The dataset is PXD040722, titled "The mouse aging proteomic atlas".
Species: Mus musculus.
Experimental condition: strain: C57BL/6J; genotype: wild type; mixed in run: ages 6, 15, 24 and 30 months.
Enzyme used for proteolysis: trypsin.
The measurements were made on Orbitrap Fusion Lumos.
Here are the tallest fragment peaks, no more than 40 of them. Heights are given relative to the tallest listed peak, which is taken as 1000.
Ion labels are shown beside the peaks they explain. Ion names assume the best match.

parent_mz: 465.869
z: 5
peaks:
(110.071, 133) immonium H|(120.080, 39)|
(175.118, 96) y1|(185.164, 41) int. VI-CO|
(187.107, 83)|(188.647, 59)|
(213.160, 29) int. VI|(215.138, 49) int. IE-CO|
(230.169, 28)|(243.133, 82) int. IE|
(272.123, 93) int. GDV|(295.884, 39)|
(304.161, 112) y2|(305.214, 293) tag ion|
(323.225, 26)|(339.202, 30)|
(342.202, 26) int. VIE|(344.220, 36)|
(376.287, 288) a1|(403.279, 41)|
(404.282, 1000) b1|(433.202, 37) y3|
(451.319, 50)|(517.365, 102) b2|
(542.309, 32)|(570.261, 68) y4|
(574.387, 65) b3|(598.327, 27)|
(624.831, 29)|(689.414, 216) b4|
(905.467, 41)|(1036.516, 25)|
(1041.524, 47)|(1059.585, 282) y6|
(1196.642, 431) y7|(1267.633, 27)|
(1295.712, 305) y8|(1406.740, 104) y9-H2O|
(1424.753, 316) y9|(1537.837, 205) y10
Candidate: [TMTpro]-VLGDVIEVHGK[TMTpro]HEER
Estimated confidence: 0.99
PTMs: a TMTpro tag on the N-terminus and a TMTpro tag on K11; Calculated mass: 2324.3098 Da; Matched intensity: 87%; From protein: Alpha-crystallin B chain (Cryab, P23927); Protein's organism: Mus musculus; Observed mass: 2324.309 Da; Stretches of unproven order: G10-K11